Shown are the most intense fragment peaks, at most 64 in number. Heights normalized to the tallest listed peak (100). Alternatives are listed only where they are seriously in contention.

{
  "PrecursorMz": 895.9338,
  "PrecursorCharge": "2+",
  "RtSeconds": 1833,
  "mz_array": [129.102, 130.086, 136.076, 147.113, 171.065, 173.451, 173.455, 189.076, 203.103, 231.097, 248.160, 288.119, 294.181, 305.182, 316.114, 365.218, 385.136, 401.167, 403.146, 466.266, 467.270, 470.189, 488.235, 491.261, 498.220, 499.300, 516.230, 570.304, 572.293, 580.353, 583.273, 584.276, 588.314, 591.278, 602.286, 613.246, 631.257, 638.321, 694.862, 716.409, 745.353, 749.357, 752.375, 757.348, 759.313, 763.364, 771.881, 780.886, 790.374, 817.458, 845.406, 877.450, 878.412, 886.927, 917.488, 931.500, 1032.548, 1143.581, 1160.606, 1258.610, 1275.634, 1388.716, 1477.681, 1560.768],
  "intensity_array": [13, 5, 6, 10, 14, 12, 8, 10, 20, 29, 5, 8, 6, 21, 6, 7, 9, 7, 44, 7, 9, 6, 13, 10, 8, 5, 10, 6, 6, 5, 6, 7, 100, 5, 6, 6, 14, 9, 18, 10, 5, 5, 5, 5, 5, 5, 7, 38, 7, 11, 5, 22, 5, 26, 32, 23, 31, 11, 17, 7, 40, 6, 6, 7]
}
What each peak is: 147.113 is y1, 248.160 is y2, 305.182 is y3, 491.261 is y4, 588.314 is y5, 716.409 is y6, 817.458 is y7, 931.500 is y8, 1032.548 is y9, 1160.606 is y10, 1275.634 is y11, 638.321 is y11^2, 1388.716 is y12, 694.862 is y12^2, 752.375 is y13^2, 1560.768 is y14, 780.886 is y14^2, 845.406 is y15^2, 231.097 is b2, 288.119 is b3, 403.146 is b4, 516.230 is b5, 631.257 is b6, 759.313 is b7, 129.102 is y1-H2O, 130.086 is y1-NH3, 570.304 is y5-H2O, 1143.581 is y10-NH3, 572.293 is y10-NH3^2, 1258.610 is y11-NH3, 771.881 is y14-H2O^2, 385.136 is b4-H2O, 498.220 is b5-H2O, 613.246 is b6-H2O, 203.103 is a2, 488.235 is a5, 886.927 is p-H2O^2, 401.167 is int(GDID)
Match: TEGDIDQTNTKPWGTK (firm, 99%)
Mods: none
Formula: C76H119N21O29
Mass error: +2.7 ppm
Intensity explained: 74%
Neutral mass: 1789.853 Da
Residues whose order the peaks leave open: none

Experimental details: Species in the dataset: Sulfurospirillum multivorans and Sulfurospirillum cavolei NBRC 109482. Sample conditions: material: cells; extract: crude extract, short SDS gel cleanup. Cleaved with trypsin. Fragmentation was carried out by HCD, with Orbitrap Fusion as the instrument.